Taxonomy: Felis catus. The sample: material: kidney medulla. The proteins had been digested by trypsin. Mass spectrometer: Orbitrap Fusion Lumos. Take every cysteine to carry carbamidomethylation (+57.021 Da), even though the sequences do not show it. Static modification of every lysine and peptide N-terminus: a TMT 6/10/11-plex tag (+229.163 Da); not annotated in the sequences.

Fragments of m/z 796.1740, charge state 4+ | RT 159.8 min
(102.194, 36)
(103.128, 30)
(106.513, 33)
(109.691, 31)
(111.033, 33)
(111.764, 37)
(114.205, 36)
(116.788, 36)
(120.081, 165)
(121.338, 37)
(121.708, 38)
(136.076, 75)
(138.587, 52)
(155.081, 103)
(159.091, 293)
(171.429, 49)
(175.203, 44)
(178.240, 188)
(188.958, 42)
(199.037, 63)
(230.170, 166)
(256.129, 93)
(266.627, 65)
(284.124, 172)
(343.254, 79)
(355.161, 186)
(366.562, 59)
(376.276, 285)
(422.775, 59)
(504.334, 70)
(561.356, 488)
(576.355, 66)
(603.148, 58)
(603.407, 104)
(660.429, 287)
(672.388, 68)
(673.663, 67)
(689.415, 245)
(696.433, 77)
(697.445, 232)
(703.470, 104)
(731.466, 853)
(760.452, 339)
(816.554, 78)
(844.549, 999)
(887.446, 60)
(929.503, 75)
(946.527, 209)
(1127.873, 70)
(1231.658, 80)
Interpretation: LFLGALPGEASSASFCLDGLWAQGQK
Estimated confidence: 90%
Theoretical neutral mass: 3180.6684 Da
Intensity explained: 76%
Bonds covered: 12 of 25
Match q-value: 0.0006
Measured neutral mass: 3180.667 Da
Order not shown by the fragments: F2-L3, P7-L17, D18-L20
Ion assignments:
(102.194, 36) (n/a)
(103.128, 30) (n/a)
(106.513, 33) (n/a)
(109.691, 31) (n/a)
(111.033, 33) (n/a)
(111.764, 37) (n/a)
(114.205, 36) (n/a)
(116.788, 36) (n/a)
(120.081, 165) (imm F)
(121.338, 37) (n/a)
(121.708, 38) (n/a)
(136.076, 75) (n/a)
(138.587, 52) (n/a)
(155.081, 103) (int PG)
(159.091, 293) (imm W)
(171.429, 49) (n/a)
(175.203, 44) (n/a)
(178.240, 188) (n/a)
(188.958, 42) (n/a)
(199.037, 63) (n/a)
(230.170, 166) (cleaved tag)
(256.129, 93) (n/a)
(266.627, 65) (n/a)
(284.124, 172) (int PGE)
(343.254, 79) (b1)
(355.161, 186) (int PGEA)
(366.562, 59) (n/a)
(376.276, 285) (y1)
(422.775, 59) (n/a)
(504.334, 70) (y2)
(561.356, 488) (y3)
(576.355, 66) (n/a)
(603.148, 58) (n/a)
(603.407, 104) (b3)
(660.429, 287) (b4)
(672.388, 68) (y4-NH3)
(673.663, 67) (n/a)
(689.415, 245) (y4)
(696.433, 77) (n/a)
(697.445, 232) (n/a)
(703.470, 104) (a5)
(731.466, 853) (b5)
(760.452, 339) (y5)
(816.554, 78) (a6)
(844.549, 999) (b6)
(887.446, 60) (n/a)
(929.503, 75) (y6-NH3)
(946.527, 209) (y6)
(1127.873, 70) (n/a)
(1231.658, 80) (y9)